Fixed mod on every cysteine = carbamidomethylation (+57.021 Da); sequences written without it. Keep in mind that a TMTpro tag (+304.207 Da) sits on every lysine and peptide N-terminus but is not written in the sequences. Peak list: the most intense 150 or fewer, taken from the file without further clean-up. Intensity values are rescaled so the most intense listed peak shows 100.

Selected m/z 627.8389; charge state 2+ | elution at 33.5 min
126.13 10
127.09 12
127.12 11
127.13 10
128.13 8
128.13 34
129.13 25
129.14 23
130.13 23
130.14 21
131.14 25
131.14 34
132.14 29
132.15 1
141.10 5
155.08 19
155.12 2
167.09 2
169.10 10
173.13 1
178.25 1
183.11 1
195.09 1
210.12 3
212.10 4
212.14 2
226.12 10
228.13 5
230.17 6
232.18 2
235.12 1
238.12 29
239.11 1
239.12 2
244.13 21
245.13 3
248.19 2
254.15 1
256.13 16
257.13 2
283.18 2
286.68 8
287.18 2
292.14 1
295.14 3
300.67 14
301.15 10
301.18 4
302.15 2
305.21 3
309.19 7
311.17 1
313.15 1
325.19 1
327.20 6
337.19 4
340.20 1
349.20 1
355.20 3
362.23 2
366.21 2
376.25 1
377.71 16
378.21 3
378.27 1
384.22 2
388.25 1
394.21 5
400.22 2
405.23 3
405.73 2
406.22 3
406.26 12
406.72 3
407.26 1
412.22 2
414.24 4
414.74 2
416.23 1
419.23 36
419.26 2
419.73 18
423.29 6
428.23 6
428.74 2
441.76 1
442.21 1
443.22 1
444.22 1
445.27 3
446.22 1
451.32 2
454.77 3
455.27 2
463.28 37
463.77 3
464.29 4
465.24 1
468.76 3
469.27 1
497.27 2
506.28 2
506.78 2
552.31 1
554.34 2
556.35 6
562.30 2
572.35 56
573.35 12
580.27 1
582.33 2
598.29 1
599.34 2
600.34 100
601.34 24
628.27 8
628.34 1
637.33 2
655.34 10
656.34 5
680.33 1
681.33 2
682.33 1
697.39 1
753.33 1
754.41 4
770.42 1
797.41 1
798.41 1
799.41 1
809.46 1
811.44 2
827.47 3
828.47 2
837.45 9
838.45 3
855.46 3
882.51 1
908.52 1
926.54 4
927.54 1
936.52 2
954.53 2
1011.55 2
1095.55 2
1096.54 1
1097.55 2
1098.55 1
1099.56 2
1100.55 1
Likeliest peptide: TGHPGTVGPAG - 99%
Chemical formula: C48[13C]7H88N14[15N]2O17 | Calculated monoisotopic mass: 1253.6689 Da | Error: -4.5 ppm | Bonds covered: 8 of 10 | Neutral mass: 1253.663 Da | Termini: one end was not made by the enzyme | Order not fixed by the main ion series: P9-G11
Matched peaks:
  126.13 tag reporter
  127.09 int(PG-CO)
  127.12 tag reporter
  127.13 tag reporter
  128.13 tag reporter
  128.13 tag reporter
  129.13 tag reporter
  129.14 tag reporter
  130.13 tag reporter
  130.14 tag reporter
  131.14 tag reporter
  131.14 tag reporter
  132.14 tag reporter
  132.15 tag reporter
  141.10 int(PA-CO)
  155.08 int(PG)
  167.09 int(GH-CO)
  169.10 int(PA)
  195.09 int(GH)
  226.12 y3-H2O
  235.12 int(HP)
  238.12 int(PGT-H2O)
  239.12 int(PGT-H2O) isotope
  244.13 y3
  245.13 y3 isotope
  254.15 int(VGP)
  256.13 int(PGT)
  257.13 int(PGT) isotope
  292.14 int(GHP)
  301.15 y4
  302.15 y4 isotope
  305.21 cleaved tag
  325.19 int(VGPA)
  355.20 int(PGTV)
  377.71 b5²⁺
  378.21 b5²⁺ isotope
  378.27 a1
  400.22 y5
  406.26 b1
  407.26 b1 isotope
  412.22 int(PGTVG)
  419.23 b6-H2O²⁺
  419.73 b6-H2O²⁺ isotope
  428.23 b6²⁺
  428.74 b6²⁺ isotope
  445.27 b2-H2O
  463.28 b2
  464.29 b2 isotope
  468.76 b7-H2O²⁺
  469.27 b7-H2O²⁺ isotope
  497.27 b8-H2O²⁺
  506.28 b8²⁺
  506.78 b8²⁺ isotope
  572.35 a3
  573.35 a3 isotope
  582.33 b3-H2O
  600.34 b3
  601.34 b3 isotope
  637.33 y8-H2O
  655.34 y8
  656.34 y8 isotope
  697.39 b4
  754.41 b5
  827.47 a6
  828.47 a6 isotope
  837.45 b6-H2O
  838.45 b6-H2O isotope
  855.46 b6
  926.54 a7
  927.54 a7 isotope
  936.52 b7-H2O
  954.53 b7
  1011.55 b8

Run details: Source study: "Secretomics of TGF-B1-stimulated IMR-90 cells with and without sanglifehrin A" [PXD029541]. The sample is from Homo sapiens. Sample conditions: strain: IMR-90; material: lung fibroblast culture supernatant (secretome); method: TMT multiplexed, Orbitrap Fusion Lumos; extract: tryptic peptides. Enzyme used for proteolysis: trypsin.